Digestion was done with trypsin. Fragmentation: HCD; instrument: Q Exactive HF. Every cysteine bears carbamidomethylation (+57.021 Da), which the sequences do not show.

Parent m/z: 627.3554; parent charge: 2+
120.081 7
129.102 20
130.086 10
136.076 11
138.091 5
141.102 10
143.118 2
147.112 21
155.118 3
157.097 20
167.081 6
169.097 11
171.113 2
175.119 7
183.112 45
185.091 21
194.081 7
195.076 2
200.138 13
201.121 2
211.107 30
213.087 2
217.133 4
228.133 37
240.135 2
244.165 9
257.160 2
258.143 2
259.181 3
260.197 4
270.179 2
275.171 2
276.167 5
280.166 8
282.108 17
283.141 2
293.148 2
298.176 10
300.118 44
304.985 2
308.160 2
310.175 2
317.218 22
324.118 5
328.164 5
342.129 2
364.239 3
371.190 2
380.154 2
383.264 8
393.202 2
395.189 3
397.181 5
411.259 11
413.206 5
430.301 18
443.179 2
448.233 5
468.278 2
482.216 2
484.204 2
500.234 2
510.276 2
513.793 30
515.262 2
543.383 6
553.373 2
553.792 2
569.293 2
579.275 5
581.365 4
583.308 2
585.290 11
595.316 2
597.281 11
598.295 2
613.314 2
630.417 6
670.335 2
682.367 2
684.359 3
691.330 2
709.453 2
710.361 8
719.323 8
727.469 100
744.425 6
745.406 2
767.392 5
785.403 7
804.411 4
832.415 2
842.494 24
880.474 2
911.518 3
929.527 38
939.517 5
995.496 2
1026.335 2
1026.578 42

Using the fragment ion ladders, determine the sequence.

The precursor sits at m/z 627.3554 with charge 2+, so the neutral mass is 1252.696 Da.

y ladder, read from the C-terminal end, beginning with water plus a proton (19.018):
y1 147.112: +128.094 = K
y2 260.197: +113.085 = L/I
y3 317.218: +57.021 = G
y4 430.301: +113.083 = L/I
y5 543.383: +113.082 = L/I
y6 630.417: +87.034 = S
y7 727.469: +97.052 = P
y8 842.494: +115.025 = D
y9 929.527: +87.033 = S
y10 1026.578: +97.051 = P
What remains between the final y ion and the whole peptide (MH+)? 227.13 = a gap (could be A + R, or L/I + N, or Q + V, in either order)

Combined: <gap 227.13>PSDPSLLGLK. These steps give only the mass of each gap. Any L could be I.

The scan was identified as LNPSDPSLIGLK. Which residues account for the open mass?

227.13 Da is LN, whose residues add up to 227.127.
The whole peptide comes to 1252.703 Da, against 1252.696 measured.

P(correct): 0.99
Interpreted peaks: {"129.10": "y1-H2O", "130.09": "y1-NH3", "143.12": "int(IG-CO)", "147.11": "y1", "157.10": "int(PS-CO)", "167.08": "int(PS-H2O)", "171.11": "int(IG)", "183.11": "int(SL-H2O)", "185.09": "int(PS)", "200.14": "a2", "201.12": "int(SL)", "211.11": "b2-NH3", "213.09": "int(DP)", "228.13": "b2", "260.20": "y2", "280.17": "int(PSL-H2O)", "282.11": "int(PSD-H2O)", "298.18": "int(PSL)", "300.12": "int(PSD)", "308.16": "b3-NH3", "317.22": "y3", "364.24": "y7^2", "395.19": "b4-NH3", "411.26": "int(PSLI)", "430.30": "y4", "468.28": "int(PSLIG)", "484.20": "int(PSDPS)", "513.79": "y10^2", "543.38": "y5", "581.37": "int(PSLIGL)", "597.28": "int(PSDPSL)", "630.42": "y6", "709.45": "y7-H2O", "727.47": "y7", "842.49": "y8", "911.52": "y9-H2O", "929.53": "y9", "1026.58": "y10"}